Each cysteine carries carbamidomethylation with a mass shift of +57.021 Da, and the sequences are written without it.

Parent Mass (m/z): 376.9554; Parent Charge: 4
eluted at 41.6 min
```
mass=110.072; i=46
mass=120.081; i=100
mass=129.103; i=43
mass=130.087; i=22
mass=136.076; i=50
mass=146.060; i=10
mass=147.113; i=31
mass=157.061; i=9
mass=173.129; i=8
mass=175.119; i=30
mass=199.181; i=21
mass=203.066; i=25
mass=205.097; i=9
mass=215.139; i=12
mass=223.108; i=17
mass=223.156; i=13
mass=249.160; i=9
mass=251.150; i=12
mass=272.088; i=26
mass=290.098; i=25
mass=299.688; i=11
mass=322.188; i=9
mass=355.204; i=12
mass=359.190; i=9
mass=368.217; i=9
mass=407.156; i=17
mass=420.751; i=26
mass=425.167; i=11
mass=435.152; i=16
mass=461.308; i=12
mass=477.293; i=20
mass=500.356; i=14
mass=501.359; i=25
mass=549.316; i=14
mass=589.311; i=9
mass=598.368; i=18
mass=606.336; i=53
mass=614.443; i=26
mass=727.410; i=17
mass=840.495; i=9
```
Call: SDSYVLLEHSVKK
Estimated confidence: 0.99
Calculated monoisotopic mass: 1503.7933 Da; Backbone bonds with an ion: 8 of 12; Observed mass: 1503.792 Da; Residues whose order the peaks leave open: S1-D2, Y4-V5, S10-K12
Fragment annotation: {"136.076": "Y immonium", "110.072": "H immonium", "129.103": "y1-H2O+", "147.113": "y1+", "420.751": "y7++", "272.088": "b3-H2O+", "203.066": "b2+", "290.098": "b3+", "130.087": "y1-NH3+", "477.293": "y8++", "598.368": "y5+", "727.410": "y6+", "435.152": "b4-H2O+", "355.204": "y6-H2O++", "461.308": "y4+", "299.688": "y5++", "840.495": "y7+"}

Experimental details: Sample species: Homo sapiens. The sample: material: bladder tissue; method: LC-MS/MS, Q Exactive HF. Peptides were produced with trypsin as the protease. Fragmentation was done with HCD.